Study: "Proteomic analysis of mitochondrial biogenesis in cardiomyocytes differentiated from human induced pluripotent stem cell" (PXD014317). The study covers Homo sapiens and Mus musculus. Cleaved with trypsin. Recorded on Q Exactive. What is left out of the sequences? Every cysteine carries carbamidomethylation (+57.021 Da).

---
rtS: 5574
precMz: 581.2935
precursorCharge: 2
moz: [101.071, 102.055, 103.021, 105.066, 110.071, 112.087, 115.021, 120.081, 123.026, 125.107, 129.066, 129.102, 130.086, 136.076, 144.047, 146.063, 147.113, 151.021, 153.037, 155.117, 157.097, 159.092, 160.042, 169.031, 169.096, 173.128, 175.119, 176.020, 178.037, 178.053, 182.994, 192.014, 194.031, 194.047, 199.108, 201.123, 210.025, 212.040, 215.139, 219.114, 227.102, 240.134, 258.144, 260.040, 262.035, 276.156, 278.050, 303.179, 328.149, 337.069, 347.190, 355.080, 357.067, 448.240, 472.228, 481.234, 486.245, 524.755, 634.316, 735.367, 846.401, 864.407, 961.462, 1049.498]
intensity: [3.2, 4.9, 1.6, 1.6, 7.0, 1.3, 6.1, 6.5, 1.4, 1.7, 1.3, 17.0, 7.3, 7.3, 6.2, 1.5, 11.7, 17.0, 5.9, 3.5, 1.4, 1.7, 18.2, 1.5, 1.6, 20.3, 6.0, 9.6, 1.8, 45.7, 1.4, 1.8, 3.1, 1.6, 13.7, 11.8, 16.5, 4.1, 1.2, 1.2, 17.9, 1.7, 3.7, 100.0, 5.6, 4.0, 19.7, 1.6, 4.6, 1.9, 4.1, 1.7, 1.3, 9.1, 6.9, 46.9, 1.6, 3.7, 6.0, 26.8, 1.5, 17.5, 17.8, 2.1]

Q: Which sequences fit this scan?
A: LSPETWTAEK
Confidence: very high, 99%
Other candidates: none in contention

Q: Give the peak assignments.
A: 102.06 = E immonium, 129.10 = y1-H2O, 130.09 = y1-NH3, 147.11 = y1, 159.09 = W immonium, 173.13 = a2, 201.12 = b2, 258.14 = y2-H2O, 276.16 = y2, 328.15 = internal PET, 347.19 = y3, 448.24 = y4, 472.23 = y8-H2O++, 481.23 = y8++, 524.76 = y9++, 634.32 = y5, 735.37 = y6, 846.40 = y7-H2O, 864.41 = y7, 961.46 = y8

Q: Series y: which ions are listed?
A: y1, y2, y3, y4, y5, y6, y7, y8 and y9.